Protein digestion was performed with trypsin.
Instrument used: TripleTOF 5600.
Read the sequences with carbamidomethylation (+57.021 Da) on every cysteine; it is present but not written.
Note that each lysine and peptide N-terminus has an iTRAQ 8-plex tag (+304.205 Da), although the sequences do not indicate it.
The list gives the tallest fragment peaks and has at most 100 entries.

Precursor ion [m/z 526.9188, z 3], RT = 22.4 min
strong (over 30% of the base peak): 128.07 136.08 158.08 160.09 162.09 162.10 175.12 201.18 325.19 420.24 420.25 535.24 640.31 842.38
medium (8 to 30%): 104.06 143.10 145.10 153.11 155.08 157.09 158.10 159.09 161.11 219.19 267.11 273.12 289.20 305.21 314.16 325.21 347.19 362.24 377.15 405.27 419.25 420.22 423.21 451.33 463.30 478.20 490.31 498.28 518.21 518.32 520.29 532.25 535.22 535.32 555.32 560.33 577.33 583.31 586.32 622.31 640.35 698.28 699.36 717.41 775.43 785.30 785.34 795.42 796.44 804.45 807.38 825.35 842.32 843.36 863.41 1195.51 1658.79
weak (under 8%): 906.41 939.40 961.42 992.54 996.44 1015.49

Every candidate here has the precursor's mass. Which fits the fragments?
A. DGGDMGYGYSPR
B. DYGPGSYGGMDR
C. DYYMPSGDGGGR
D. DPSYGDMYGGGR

Final answer: B, DYGPGSYGGMDR.

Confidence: good
Interpreted peaks: 175.12: y1, 478.20: y4, 535.22: y5, 698.28: y6, 939.40: y9, 996.44: y10, 420.24: b1, 583.31: b2, 640.31: b3, 273.12: y2-NH3, 518.21: y5-NH3, 622.31: b3-H2O, 863.41: b6-H2O, 555.32: a2, 104.06: imm M, 136.08: imm Y, 305.21: tag ion